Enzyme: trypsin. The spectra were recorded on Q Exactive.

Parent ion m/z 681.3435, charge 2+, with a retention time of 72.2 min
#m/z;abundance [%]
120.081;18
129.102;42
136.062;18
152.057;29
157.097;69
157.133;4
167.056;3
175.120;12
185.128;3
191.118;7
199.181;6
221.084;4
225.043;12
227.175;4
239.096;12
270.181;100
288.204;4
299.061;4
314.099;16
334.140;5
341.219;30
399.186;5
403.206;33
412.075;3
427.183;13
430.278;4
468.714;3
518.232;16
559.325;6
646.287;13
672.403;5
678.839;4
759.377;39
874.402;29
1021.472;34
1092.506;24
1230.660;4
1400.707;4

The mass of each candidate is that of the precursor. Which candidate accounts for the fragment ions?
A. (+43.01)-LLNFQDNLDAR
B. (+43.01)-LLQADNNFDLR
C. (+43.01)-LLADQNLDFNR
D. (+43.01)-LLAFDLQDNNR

Answer: D

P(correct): 90%
Assigned peaks:
270.181,b2
157.097,b1
129.102,a1
759.377,y6
1021.472,y8
403.206,y3
341.219,b3
874.402,y7
1092.506,y9
120.081,imm(F)
518.232,y4
646.287,y5
175.120,y1
334.140,int(AFD)
157.133,int(LA-CO)
185.128,int(LA)